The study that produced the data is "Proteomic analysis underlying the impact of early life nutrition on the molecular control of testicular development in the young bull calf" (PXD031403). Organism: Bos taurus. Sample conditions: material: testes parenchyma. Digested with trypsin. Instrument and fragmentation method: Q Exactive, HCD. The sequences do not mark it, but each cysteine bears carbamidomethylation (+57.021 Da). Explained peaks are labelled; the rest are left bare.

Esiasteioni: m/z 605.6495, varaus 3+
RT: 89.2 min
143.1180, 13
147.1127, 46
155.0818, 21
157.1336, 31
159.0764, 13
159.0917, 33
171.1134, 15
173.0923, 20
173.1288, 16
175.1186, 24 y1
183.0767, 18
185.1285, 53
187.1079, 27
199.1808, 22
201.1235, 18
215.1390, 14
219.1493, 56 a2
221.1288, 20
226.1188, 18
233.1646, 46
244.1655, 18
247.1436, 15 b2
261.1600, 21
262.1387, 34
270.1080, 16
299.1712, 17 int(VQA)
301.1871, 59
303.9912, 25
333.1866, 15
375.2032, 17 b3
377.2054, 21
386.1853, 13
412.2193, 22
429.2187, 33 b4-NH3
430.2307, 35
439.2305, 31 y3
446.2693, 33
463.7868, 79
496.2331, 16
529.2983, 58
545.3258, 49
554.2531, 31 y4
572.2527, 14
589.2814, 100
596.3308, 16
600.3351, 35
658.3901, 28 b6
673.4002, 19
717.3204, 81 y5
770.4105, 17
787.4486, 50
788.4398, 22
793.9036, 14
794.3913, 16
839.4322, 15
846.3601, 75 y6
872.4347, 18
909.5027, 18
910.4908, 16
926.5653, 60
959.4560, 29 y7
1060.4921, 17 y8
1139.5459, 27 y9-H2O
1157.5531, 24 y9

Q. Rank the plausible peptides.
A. FVQAVIPTIEYDYTR 99%

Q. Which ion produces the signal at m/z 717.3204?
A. The peak at m/z 717.3204 is the ion y5, which here means the last 5 residues (YDYTR), charge 1+.

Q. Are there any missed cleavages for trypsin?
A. None were missed.

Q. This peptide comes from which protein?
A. Ubiquitin-like-conjugating enzyme ATG3 (ATG3, Q0VCL3), residues 296 to 310.

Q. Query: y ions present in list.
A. y1, y3, y4, y5, y6, y7, y8 and y9.